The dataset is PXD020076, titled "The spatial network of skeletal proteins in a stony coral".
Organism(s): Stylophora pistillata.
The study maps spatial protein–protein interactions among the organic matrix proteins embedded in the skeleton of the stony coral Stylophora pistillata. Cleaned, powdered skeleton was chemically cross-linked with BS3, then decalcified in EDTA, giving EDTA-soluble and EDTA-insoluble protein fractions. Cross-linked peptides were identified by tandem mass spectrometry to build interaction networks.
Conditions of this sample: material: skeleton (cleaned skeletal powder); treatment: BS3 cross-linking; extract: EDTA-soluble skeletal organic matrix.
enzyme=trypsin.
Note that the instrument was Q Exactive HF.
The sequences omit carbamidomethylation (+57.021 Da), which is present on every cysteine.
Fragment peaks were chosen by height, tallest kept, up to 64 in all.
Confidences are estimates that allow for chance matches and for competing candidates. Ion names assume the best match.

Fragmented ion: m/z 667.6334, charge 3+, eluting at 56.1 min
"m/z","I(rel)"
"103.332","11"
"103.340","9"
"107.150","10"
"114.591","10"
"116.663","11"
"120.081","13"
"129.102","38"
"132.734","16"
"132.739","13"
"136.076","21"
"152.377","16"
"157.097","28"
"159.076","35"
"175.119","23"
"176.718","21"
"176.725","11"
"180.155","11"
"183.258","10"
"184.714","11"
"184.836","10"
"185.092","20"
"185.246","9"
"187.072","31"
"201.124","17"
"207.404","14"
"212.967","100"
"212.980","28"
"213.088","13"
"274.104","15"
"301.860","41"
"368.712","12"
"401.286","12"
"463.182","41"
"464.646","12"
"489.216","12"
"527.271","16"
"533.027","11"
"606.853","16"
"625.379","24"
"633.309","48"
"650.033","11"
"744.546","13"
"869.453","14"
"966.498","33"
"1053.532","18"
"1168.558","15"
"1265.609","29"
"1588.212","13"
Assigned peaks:
633.31 y11^2
463.18 internal-PSYD
159.08 a2
966.50 y8
187.07 b2
1265.61 y11
625.38 y5
175.12 y1
136.08 imm Y
1053.53 y9
527.27 y9^2
274.10 b3
1168.56 y10
869.45 y7
368.71 y6-H2O^2
401.29 y3
Call: DASPSYDPDSPDESHLLR
Conf.: 0.99
PTMs: none; Precursor error: +1.2 ppm; Share of listed intensity explained: 40%; From protein: Polycystic kidney disease protein 1-like 1 (PKD1L1, A0A2B4SPA5); Protein positions: 746-763; Taxon: Stylophora pistillata; Neutral mass: 1999.878 Da; Specificity: one end was not made by the enzyme; Order not fixed by the main ion series: D1-A2, P4-D7, D12-E13, S14-H15